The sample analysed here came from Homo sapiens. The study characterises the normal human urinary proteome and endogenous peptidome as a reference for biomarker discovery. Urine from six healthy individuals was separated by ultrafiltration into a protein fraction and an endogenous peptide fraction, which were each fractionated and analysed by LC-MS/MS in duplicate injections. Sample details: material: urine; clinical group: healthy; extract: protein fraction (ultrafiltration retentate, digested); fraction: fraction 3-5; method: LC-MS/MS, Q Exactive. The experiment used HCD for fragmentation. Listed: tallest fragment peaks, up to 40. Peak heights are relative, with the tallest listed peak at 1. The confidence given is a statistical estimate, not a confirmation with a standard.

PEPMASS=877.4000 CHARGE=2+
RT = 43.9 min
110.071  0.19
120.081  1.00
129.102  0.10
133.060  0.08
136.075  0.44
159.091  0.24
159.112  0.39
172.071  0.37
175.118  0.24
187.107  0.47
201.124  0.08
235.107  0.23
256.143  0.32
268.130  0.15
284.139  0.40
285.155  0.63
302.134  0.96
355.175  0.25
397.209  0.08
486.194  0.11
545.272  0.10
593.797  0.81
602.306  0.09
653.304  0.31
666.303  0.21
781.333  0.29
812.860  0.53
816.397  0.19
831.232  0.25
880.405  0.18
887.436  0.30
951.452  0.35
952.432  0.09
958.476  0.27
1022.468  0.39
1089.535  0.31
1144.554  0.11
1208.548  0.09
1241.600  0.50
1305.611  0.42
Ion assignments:
| m/z | ion |
|---|---|
| 120.08 | imm(F) |
| 159.09 | imm(W) |
| 159.11 | a2 |
| 175.12 | y1 |
| 187.11 | b2 |
| 256.14 | int PW-CO |
| 284.14 | int PW |
| 302.13 | b3 |
| 355.18 | int PWA |
| 602.31 | y5-CH4SO |
| 653.30 | y11²⁺ |
| 666.30 | y5 |
| 781.33 | y6 |
| 816.40 | y7-CH4SO |
| 880.41 | y7 |
| 887.44 | y8-CH4SO |
| 958.48 | y9-CH4SO |
| 1022.47 | y9 |
| 1144.55 | y10-CH4SO |
| 1208.55 | y10 |
| 1241.60 | y11-CH4SO |
| 1305.61 | y11 |
Potential peptides:
  SVDFPWAAVDNMM[Oxidation]VR (45%)
  SVDFPWAAVDNM[Oxidation]MVR (45%)
The doubt is over which residue is modified.
Protein: Neuronal growth regulator 1 (NEGR1, Q7Z3B1) | Position in protein: 37-51 | Taxon: Homo sapiens